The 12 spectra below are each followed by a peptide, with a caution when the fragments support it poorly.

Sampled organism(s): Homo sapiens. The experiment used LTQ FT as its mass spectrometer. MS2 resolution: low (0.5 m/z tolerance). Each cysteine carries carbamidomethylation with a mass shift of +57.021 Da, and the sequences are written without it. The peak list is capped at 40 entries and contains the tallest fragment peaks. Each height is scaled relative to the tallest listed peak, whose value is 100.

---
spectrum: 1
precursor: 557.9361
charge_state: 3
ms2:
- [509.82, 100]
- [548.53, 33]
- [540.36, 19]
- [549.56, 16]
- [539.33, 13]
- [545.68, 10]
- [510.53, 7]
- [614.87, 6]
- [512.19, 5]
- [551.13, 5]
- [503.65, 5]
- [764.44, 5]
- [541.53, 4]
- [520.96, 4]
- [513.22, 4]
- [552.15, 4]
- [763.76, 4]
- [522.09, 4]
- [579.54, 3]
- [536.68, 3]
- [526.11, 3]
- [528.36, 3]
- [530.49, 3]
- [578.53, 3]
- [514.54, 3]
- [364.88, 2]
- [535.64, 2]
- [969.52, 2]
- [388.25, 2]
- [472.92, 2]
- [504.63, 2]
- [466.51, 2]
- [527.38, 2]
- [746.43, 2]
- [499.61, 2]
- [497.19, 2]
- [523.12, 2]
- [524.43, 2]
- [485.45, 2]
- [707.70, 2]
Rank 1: GSP[Oxidation]GEAGRP[Oxidation]GEAGLP[Oxidation]GAK[Oxidation]
P(correct): 99%
Chemical formula: C67H110N22O28
Neutral mass: 1670.786 Da
Peak labels:
509.82 y16 3+
539.33 y17 3+
614.87 y13 2+
764.44 y16 2+
579.54 y12 2+
472.92 y10 2+

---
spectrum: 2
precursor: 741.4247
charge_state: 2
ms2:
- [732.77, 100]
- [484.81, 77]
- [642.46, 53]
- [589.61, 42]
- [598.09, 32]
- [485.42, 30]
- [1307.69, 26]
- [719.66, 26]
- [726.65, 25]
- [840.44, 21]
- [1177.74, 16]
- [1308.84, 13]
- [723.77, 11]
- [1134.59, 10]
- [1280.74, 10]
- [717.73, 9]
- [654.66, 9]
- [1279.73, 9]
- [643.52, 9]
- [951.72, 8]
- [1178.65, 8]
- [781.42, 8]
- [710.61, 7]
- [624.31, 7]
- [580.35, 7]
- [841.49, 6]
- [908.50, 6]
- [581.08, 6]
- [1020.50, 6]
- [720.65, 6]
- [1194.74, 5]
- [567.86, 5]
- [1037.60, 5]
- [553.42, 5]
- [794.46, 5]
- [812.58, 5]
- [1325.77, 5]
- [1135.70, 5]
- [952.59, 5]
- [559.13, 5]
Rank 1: no peptide assigned
Neutral mass: 1480.835 Da

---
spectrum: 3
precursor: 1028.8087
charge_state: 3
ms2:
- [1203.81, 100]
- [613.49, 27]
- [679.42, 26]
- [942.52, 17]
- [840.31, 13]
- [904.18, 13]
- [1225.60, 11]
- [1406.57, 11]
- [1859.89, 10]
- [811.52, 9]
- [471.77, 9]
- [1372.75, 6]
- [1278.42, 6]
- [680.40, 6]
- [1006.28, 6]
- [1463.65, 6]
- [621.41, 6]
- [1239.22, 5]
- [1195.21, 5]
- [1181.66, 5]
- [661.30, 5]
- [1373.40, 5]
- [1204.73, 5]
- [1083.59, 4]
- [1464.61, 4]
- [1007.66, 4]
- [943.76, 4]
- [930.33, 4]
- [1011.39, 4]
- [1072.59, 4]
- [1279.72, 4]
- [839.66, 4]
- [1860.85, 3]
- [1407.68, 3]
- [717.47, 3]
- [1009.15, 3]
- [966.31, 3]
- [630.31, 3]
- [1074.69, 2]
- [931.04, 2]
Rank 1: unknown
Neutral mass: 3083.404 Da

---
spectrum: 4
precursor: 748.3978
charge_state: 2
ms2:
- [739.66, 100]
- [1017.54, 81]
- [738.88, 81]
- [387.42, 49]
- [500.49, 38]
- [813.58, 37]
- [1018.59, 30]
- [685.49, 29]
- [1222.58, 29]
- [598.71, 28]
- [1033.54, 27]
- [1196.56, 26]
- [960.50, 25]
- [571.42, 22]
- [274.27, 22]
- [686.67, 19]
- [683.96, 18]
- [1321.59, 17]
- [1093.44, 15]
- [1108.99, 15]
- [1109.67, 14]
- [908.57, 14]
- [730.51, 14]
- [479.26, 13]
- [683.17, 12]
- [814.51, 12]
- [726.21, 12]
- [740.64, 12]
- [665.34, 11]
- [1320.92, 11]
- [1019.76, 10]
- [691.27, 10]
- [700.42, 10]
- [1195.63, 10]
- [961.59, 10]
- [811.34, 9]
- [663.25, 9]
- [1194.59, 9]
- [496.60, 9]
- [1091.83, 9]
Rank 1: unknown
Neutral mass: 1494.781 Da

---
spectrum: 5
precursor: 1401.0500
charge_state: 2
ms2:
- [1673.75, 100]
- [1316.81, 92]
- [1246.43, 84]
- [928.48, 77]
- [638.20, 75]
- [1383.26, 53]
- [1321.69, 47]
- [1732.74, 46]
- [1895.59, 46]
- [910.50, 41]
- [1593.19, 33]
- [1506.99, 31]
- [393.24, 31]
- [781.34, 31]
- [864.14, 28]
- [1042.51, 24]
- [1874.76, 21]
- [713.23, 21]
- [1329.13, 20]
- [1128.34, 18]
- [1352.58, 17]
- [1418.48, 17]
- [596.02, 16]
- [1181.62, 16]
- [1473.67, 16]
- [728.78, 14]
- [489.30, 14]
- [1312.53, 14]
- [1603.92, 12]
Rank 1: none found
Neutral mass: 2800.085 Da

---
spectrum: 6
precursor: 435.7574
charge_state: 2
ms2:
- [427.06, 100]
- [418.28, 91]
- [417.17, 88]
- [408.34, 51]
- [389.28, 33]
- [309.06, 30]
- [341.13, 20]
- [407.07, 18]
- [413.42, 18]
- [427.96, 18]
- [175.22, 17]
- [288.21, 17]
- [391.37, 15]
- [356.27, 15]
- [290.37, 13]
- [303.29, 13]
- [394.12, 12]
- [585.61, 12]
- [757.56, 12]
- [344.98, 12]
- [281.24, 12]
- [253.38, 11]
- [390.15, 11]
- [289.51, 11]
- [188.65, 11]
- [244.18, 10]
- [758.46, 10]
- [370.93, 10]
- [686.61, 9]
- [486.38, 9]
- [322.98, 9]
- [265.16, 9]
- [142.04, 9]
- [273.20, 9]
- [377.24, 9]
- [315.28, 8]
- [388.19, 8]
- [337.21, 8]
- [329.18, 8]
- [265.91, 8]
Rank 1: LASLTPP[Oxidation]R
P(correct): 70%
Alternatives: LASLTP[Oxidation]PR (prob. 25%)
Too few site-determining ions to place the modification firmly.
Neutral mass: 869.500 Da
Peak labels, taking the likeliest candidate:
427.06 prec-H2O 2+
175.22 y1
288.21 y2
757.56 y7
244.18 a3
686.61 y6
486.38 y4 or b5

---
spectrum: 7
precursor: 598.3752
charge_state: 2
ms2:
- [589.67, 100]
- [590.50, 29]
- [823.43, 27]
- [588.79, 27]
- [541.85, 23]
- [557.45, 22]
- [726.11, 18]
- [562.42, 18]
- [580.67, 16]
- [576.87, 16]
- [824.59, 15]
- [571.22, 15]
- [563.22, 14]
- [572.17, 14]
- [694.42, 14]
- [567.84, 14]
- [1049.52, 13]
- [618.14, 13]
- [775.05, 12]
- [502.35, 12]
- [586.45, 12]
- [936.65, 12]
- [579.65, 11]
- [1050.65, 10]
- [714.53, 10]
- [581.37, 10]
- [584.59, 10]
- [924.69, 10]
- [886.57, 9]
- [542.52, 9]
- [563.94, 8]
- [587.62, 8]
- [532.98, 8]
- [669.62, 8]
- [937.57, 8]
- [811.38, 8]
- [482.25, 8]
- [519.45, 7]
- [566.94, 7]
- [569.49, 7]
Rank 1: no reliable match
Neutral mass: 1194.736 Da

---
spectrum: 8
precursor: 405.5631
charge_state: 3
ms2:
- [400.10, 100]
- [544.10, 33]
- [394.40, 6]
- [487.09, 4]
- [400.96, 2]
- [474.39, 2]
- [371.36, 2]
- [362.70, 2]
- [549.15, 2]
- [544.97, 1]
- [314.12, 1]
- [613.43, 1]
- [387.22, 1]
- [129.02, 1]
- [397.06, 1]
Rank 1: no peptide assigned
Neutral mass: 1213.667 Da

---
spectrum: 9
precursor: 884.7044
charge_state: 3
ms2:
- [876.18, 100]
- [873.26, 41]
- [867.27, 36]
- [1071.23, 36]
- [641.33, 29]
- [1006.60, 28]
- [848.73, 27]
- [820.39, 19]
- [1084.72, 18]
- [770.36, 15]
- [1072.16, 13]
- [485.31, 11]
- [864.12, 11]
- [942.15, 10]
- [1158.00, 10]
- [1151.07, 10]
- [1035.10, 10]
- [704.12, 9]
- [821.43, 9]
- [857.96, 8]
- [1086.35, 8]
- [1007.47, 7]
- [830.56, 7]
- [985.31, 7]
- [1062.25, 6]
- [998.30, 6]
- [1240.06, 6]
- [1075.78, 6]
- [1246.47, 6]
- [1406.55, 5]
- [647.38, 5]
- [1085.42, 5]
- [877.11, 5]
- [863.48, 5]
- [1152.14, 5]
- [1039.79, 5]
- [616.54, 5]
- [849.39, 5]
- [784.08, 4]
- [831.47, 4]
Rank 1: FGFCPM[Oxidation]AAHEEICTTNEGVM[Oxidation]YR
P(correct): 85%
Alternatives: FGFCP[Oxidation]MAAHEEICTTNEGVM[Oxidation]YR (prob. 15%)
Too few site-determining ions to place the modification firmly.
Chemical formula: C112H166N30O37S4
Neutral mass: 2651.091 Da
Peak labels, taking the likeliest candidate:
876.18 b15-H2O 2+
867.27 y7-NH3
1071.23 y18 2+
641.33 y5
1006.60 b17 2+
1084.72 b19 2+
770.36 y6
485.31 y3
942.15 b16 2+
1158.00 b20 2+
1151.07 y19 2+
1035.10 b18 2+
704.12 b12 2+
1086.35 y9
985.31 y8
1246.47 y10
1406.55 b12
647.38 b11 2+
784.08 b13 2+

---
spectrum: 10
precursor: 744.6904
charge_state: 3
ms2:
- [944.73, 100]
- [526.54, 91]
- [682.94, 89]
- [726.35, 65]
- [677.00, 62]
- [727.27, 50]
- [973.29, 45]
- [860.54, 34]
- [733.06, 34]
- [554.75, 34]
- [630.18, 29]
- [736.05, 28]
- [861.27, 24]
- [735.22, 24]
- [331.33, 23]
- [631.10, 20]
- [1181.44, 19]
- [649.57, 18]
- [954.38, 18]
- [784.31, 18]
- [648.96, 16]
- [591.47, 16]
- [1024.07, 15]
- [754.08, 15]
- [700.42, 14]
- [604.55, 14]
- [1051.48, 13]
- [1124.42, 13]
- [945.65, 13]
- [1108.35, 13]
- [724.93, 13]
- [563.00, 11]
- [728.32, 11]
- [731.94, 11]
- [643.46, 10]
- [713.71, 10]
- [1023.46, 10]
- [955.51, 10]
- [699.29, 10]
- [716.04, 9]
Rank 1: no peptide assigned
Neutral mass: 2231.049 Da

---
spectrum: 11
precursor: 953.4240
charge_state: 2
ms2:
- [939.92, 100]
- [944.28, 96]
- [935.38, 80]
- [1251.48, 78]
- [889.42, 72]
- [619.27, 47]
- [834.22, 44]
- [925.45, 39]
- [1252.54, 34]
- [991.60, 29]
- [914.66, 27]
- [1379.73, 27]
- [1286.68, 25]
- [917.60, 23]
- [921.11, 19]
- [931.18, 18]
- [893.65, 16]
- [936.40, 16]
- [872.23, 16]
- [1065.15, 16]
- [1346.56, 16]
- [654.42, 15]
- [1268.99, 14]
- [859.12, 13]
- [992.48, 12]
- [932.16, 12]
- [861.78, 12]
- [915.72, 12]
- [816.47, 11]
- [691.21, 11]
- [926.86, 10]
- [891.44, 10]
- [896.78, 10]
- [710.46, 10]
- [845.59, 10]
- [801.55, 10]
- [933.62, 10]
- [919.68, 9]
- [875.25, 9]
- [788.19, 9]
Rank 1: unassigned
Neutral mass: 1904.833 Da

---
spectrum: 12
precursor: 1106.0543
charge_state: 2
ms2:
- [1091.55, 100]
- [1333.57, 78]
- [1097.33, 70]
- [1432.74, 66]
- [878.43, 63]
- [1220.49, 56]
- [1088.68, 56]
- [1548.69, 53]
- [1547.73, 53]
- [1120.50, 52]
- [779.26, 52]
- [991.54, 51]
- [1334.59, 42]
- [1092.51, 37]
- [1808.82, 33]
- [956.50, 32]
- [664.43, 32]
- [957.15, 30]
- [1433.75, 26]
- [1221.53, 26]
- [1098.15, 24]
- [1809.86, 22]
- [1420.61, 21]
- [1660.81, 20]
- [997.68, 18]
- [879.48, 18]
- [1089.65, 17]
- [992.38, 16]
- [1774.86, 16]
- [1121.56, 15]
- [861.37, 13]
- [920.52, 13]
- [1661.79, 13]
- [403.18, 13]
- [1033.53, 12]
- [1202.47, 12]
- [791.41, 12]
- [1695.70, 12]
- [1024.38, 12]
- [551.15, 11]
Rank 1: not identified
Neutral mass: 2210.094 Da